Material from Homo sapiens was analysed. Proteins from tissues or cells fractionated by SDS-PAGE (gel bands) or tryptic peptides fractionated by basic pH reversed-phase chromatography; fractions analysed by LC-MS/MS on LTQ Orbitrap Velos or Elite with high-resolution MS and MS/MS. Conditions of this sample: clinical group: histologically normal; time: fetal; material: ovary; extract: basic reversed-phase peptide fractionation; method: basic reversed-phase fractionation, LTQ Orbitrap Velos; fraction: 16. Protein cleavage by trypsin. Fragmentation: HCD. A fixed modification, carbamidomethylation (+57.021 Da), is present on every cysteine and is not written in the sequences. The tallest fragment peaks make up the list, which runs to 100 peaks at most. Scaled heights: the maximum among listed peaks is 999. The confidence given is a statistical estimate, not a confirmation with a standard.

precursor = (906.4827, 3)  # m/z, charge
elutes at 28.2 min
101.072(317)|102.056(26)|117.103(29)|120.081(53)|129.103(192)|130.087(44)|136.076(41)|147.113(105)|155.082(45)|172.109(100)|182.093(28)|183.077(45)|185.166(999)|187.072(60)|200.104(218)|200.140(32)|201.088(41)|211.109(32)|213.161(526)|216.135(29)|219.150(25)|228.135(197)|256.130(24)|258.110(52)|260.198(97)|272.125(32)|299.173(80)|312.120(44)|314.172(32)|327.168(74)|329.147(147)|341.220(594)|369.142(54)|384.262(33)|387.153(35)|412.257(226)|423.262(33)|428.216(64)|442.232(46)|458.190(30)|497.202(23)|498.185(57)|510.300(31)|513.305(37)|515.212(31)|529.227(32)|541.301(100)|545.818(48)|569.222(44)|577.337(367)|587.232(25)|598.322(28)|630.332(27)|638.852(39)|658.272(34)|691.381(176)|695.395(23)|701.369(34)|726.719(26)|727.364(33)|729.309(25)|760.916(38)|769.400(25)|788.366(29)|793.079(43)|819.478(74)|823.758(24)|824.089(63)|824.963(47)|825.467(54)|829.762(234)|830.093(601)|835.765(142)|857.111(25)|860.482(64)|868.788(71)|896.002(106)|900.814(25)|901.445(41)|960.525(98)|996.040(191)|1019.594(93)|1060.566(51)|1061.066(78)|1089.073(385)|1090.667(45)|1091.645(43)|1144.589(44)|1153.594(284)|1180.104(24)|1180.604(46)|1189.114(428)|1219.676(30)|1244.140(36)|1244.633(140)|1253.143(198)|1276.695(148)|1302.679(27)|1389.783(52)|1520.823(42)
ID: IVQAEGEAEAAKMLGEALSKNPGYIK [99%]
Modifications: none
Formula: C119H197N31O39S
Calculated monoisotopic mass: 2716.4106 Da
Error: +5.8 ppm
Share of listed intensity explained: 81%
Backbone bonds with an ion: 23 of 25
Neutral mass: 2716.426 Da
Order not fixed by the main ion series: L18-S19, P22-G23
Fragment matches: 101.07 [Q immonium], 102.06 [E immonium], 129.10 [y1-H2O], 130.09 [y1-NH3], 136.08 [Y immonium], 147.11 [y1], 155.08 [PG internal], 172.11 [QA-CO internal], 183.08 [AE-H2O internal], 185.17 [a2], 187.07 [EG internal], 200.10 [QA internal], 200.14 [AK internal], 201.09 [AE internal], 213.16 [b2], 216.14 [SK internal], 228.14 [VQ internal], 258.11 [AEG internal], 260.20 [y2], 272.13 [AEA internal], 299.17 [VQA internal], 314.17 [EAL internal], 329.15 [QAE internal], 341.22 [b3], 384.26 [a4], 387.15 [AEGE internal], 412.26 [b4], 423.26 [y3], 428.22 [VQAE internal], 510.30 [y9^2], 513.31 [a5], 541.30 [b5], 545.82 [y10^2], 577.34 [y5], 598.32 [b6], 638.85 [y12^2], 691.38 [y6], 695.40 [y13^2], 727.36 [b7], 760.92 [y14^2], 793.08 [y23^3], 819.48 [y7], 824.96 [y15^2], 825.47 [y15^2 13C], 835.77 [y24^3], 860.48 [y16^2], 868.79 [y25^3], 896.00 [y17^2], 900.81 [precursor-NH3^3], 960.53 [y18^2], 996.04 [y19^2], 1019.59 [y9], 1060.57 [y20^2], 1061.07 [y20^2 13C], 1089.07 [y21^2], 1144.59 [y22-H2O^2], 1153.59 [y22^2], 1180.10 [y23-H2O^2], 1180.60 [y23-H2O^2 13C], 1189.11 [y23^2], 1219.68 [y11], 1244.14 [y24-H2O^2], 1244.63 [y24-NH3^2], 1253.14 [y24^2], 1276.70 [y12], 1302.68 [y25^2], 1389.78 [y13], 1520.82 [y14]